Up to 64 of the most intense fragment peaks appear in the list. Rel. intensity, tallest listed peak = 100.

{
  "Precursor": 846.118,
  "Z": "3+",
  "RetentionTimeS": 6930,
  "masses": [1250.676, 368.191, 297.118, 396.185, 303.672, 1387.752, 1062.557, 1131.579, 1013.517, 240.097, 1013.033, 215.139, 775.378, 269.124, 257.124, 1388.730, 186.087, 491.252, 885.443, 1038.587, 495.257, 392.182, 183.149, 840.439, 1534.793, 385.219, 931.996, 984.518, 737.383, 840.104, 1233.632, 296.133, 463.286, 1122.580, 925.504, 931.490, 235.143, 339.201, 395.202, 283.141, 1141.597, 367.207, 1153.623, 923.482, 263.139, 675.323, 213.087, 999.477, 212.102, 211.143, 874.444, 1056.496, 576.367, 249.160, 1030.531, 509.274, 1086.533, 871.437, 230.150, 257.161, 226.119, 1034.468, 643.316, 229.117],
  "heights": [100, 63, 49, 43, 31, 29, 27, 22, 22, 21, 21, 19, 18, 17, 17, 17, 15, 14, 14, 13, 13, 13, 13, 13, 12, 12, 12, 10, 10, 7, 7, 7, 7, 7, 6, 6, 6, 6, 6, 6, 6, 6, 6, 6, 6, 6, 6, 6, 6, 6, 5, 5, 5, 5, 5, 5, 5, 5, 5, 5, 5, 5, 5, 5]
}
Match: QGAGVVYLDVFHPDIMAFLSTKK - confident
Bond coverage: 14 of 22 | Source protein: Ribonucleoside-diphosphate reductase (nrdE, A0AAX1K5T3) | Position in protein: 246-268 | Species: Streptococcus mutans | Precursor neutral mass: 2535.332 Da | Residues the ladder does not order: Q1-G2, G4-V5, L8-V10, M16-F18, S20-T21
Peak assignments:
186.087	b2
213.087	internal PD
229.117	internal LD
230.150	internal TK
235.143	internal VY-CO
240.097	b3-NH3
257.124	b3
263.139	internal VY
296.133	b4-H2O
297.118	b4-NH3
392.182	internal YLD
395.202	b5-H2O
396.185	b5-NH3
463.286	y4
495.257	b6-NH3
576.367	y5
840.104	precursor-H2O+++
840.439	precursor-NH3+++
885.443	b9-H2O
925.504	y8
931.490	y16++
931.996	y16++ isotope
984.518	b10-H2O
1013.033	y17++
1038.587	y9
1062.557	y18++
1122.580	b21-H2O++
1131.579	b21++
1153.623	y10
1233.632	y11-NH3
1250.676	y11
1387.752	y12
1534.793	y13

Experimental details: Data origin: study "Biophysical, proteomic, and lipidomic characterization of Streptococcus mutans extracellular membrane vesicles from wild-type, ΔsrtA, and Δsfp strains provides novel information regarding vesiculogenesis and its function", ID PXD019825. Organism of origin: Streptococcus mutans serotype C. Experimental condition: material: cytoplasmic membrane; medium: Terleckyj defined medium; genotype: wild type. Cleavage enzyme: trypsin. MS/MS acquired on Q Exactive HF.